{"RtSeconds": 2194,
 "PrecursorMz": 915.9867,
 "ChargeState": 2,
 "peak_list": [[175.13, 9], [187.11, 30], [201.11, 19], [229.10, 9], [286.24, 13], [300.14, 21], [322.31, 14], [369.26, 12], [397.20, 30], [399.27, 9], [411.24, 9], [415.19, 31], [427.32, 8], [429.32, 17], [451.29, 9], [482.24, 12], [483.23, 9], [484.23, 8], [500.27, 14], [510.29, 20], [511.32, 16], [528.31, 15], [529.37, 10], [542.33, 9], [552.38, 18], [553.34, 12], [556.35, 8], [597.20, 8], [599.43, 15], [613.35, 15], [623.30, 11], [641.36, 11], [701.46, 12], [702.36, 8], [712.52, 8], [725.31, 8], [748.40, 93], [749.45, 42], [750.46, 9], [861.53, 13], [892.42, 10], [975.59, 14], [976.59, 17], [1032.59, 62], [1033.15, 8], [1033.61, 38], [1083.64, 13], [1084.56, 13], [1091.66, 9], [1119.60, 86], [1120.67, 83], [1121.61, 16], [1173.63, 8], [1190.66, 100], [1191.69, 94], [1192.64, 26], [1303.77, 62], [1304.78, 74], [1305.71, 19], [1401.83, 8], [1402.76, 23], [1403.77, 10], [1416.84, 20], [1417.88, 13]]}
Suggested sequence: EVGEILASGNIPVTEFR (0.99)
Modified residues: none
Chemical formula: C81H131N21O27
Error: +3.6 ppm
Matched intensity: 59%
Bond coverage: 14 of 16
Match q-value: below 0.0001
Protein's organism: Nitrosopumilus maritimus
Observed mass: 1829.959 Da
Residues whose order the peaks leave open: E1-V2, P12-V13
Ion assignments: [(175.13, "y(1)"), (322.31, "y(2)"), (451.29, "y(3)"), (552.38, "y(4)"), (748.40, "y(6)"), (861.53, "y(7)"), (975.59, "y(8)"), (1032.59, "y(9)"), (1119.60, "y(10)"), (1190.66, "y(11)"), (1303.77, "y(12)"), (1416.84, "y(13)"), (229.10, "b(2)"), (286.24, "b(3)"), (415.19, "b(4)"), (528.31, "b(5)"), (641.36, "b(6)"), (712.52, "b(7)"), (1083.64, "b(11)"), (1173.63, "y(11)-NH3"), (397.20, "b(4)-H2O"), (510.29, "b(5)-H2O"), (623.30, "b(6)-H2O"), (201.11, "a(2)"), (500.27, "a(5)"), (613.35, "a(6)"), (749.45, "y(6) 13C"), (1191.69, "y(11) 13C"), (1417.88, "y(13) 13C")]

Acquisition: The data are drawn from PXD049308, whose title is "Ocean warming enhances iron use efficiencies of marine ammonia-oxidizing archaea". The analysed material came from Nitrosopumilus maritimus SCM1. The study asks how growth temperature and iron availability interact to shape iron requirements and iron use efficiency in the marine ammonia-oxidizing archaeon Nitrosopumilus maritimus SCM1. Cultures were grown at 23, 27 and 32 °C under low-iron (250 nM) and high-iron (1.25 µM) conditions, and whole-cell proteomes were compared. Recorded for this sample: strain: SCM1; material: whole cells; medium: trace metal clean medium with 1 mM ammonia. The digesting enzyme was trypsin. For these measurements the instrument was Orbitrap Fusion. Expect fragment mass errors of up to 0.5 m/z.